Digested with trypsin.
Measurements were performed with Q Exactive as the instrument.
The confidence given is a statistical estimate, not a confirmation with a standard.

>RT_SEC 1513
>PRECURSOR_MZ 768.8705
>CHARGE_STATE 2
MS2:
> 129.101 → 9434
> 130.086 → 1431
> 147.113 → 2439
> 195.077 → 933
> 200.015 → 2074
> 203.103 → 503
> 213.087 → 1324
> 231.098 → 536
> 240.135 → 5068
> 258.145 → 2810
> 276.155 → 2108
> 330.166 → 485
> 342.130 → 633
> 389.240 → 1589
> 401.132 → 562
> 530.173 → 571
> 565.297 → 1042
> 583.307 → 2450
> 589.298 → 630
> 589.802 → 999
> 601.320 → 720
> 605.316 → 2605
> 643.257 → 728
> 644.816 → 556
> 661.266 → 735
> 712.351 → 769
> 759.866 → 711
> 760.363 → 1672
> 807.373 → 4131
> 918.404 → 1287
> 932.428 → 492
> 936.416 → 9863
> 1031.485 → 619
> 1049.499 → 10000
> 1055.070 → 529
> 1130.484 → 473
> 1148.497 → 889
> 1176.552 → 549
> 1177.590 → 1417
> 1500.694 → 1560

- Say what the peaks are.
  129.101 (y1-H2O), 130.086 (y1-NH3), 147.113 (y1), 203.103 (a2), 213.087 (b2-H2O), 231.098 (b2), 258.145 (y2-H2O), 276.155 (y2), 330.166 (internal IES), 342.130 (b3-H2O), 389.240 (y3), 583.307 (b5-H2O), 589.298 (y10++), 601.320 (b5), 605.316 (y5), 644.816 (y11-H2O++), 712.351 (b6-H2O), 759.866 (precursor-H2O++), 807.373 (y7), 918.404 (y8-H2O), 932.428 (b8), 936.416 (y8), 1031.485 (y9-H2O), 1049.499 (y9), 1130.484 (b10-H2O), 1148.497 (b10), 1177.590 (y10)

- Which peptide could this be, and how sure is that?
  ETEKIESDSELEK, probability 99%

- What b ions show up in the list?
  b2, b5, b8 and b10.

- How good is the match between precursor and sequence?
  Taking 768.8674 as the calculated m/z, the error equals +4.0 ppm.

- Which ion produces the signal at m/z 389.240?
  Identity of m/z 389.240: y3 - the last 3 residues (LEK), charge 1+.